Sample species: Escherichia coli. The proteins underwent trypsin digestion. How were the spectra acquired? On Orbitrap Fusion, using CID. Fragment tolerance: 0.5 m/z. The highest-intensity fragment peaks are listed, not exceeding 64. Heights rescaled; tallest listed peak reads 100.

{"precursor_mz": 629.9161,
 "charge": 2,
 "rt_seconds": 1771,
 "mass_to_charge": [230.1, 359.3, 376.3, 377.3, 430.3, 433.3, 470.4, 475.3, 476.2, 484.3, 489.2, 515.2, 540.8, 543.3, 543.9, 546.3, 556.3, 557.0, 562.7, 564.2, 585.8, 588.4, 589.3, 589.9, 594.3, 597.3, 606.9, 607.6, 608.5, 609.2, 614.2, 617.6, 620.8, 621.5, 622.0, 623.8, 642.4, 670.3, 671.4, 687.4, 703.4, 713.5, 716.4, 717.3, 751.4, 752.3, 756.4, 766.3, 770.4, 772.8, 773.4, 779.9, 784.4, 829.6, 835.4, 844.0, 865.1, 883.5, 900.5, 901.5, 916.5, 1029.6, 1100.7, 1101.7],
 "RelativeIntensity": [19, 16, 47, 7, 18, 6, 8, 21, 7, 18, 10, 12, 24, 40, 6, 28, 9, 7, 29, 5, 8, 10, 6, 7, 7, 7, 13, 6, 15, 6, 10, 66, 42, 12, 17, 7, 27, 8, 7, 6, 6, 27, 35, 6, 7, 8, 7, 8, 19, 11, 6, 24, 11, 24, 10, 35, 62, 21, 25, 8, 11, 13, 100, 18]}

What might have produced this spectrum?
[TMT6plex]-EALVAGLK[TMT6plex] [very strong, 99%]

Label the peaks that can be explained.
y1 376.3; y1 isotope 377.3; b2 430.3; y2 489.2; b3 543.3; y3 546.3; y4 617.6; parent-H2O^2+ 620.8; b4 642.4; b5 713.5; y5 716.4; y5 isotope 717.3; b6-H2O 752.3; b6 770.4; y6 829.6; b7 883.5; y7 900.5; y7 isotope 901.5

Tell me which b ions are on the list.
b2, b3, b4, b5, b6 and b7.

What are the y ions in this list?
y1, y2, y3, y4, y5, y6 and y7.

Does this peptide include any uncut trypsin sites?
None present.